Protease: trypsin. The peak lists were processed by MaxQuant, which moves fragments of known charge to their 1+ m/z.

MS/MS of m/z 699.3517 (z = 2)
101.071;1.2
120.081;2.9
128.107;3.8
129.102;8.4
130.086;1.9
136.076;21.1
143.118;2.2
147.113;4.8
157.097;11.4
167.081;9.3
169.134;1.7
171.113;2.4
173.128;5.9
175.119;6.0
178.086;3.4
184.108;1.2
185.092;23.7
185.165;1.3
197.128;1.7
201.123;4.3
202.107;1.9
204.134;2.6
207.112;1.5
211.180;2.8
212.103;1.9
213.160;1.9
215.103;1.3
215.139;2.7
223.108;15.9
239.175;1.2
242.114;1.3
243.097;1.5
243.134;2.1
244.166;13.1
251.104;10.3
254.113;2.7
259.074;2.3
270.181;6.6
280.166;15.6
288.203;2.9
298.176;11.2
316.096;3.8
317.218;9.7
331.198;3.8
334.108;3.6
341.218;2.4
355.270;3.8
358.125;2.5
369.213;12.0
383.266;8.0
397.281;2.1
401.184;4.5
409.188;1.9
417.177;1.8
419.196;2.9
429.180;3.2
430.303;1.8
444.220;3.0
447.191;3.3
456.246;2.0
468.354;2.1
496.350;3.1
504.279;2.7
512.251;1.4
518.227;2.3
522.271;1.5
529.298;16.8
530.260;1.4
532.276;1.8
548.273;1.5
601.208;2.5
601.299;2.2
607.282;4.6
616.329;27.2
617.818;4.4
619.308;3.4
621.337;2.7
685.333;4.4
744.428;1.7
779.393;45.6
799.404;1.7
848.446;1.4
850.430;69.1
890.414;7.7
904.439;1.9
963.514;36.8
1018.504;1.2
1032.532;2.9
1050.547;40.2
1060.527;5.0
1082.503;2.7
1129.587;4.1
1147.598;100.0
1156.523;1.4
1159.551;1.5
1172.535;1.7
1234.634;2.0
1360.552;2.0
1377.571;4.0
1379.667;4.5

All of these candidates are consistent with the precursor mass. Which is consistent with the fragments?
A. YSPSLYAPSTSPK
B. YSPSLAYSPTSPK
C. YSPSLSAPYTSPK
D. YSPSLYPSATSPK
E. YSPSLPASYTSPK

Pick B, YSPSLAYSPTSPK.

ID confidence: 99%
Fragment assignments: y1-H2O (129.102) | y1-NH3 (130.086) | imm Y (136.076) | y1 (147.113) | int SP-CO (157.097) | int SP-H2O (167.081) | int SL-CO (173.128) | int SP (185.092) | int SL (201.123) | a2 (223.108) | y2 (244.166) | b2 (251.104) | int PSL-H2O (280.166) | int PSL (298.176) | y3 (331.198) | int PSLA (369.213) | b4-H2O (417.177) | int AYSP (419.196) | y5 (529.298) | b5-H2O (530.260) | int PSLAY (532.276) | b5 (548.273) | b6-H2O (601.299) | y6 (616.329) | y12 2+ (617.818) | b6 (619.308) | y7 (779.393) | y8 (850.430) | y9 (963.514) | y10-H2O (1032.532) | y10 (1050.547) | y11-H2O (1129.587) | y11 (1147.598) | y12 (1234.634)